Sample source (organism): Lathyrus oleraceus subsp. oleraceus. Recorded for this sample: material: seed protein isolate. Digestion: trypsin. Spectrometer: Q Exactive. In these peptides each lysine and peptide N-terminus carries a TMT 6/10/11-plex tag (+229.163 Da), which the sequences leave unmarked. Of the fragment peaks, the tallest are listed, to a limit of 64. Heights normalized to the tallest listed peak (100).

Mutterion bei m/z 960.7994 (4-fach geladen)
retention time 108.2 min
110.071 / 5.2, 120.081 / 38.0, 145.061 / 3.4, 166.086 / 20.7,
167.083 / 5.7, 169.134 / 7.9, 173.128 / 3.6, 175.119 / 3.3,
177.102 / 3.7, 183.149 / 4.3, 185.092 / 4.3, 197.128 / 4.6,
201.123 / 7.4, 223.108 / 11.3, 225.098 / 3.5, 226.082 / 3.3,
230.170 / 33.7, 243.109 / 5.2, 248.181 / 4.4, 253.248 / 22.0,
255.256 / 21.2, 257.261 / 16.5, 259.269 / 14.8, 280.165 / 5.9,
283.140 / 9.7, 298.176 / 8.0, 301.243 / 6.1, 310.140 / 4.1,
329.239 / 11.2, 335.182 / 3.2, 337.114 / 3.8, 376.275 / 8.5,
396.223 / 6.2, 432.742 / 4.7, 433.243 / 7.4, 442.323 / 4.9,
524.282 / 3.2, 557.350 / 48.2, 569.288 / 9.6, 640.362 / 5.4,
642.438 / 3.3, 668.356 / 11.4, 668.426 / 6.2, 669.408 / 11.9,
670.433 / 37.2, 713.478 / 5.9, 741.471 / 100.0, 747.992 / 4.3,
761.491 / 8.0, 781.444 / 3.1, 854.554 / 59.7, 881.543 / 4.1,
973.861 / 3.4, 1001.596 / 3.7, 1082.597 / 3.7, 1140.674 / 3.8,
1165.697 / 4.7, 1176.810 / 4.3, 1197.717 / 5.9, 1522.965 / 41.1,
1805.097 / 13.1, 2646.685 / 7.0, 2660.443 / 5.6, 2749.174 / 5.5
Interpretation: VLDLAIPVNKPGQLQSFLLSGTQNQPSLLSGF
Chance of being right: 0.90
Other candidates: nothing close
PTMs: only the fixed ones; Chemical formula: C170[13C]8H289N41[15N]2O50; Calculated mass: 3839.1603 Da; Mass error: +2.1 ppm; Backbone bonds with an ion: 10 of 31; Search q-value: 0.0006; Precursor neutral mass: 3839.168 Da; Peptide ends: one end was not made by the enzyme; Order not fixed by the main ion series: P7-K10, P11-L29
Ions assigned: F immonium = 120.081, internal-SG = 145.061, y(1) = 166.086, internal-PS-18 = 167.083, internal-PV-28 = 169.134, internal-LS-28 = 173.128, internal-PS = 185.092, internal-PV = 197.128, internal-LS = 201.123, y(2) = 223.108, intact tag = 230.170, internal-QN = 243.109, internal-PSL-18 = 280.165, internal-PGQ = 283.140, internal-PSL = 298.176, a(1) = 301.243, y(3) = 310.140, b(1) = 329.239, internal-PGQL = 396.223, b(2) = 442.323, internal-PGQLQ = 524.282, b(3) = 557.350, a(4) = 642.438, internal-PVNK = 668.426, b(4) = 670.433, a(5) = 713.478, b(5) = 741.471, b(10)^2+ = 761.491, b(6) = 854.554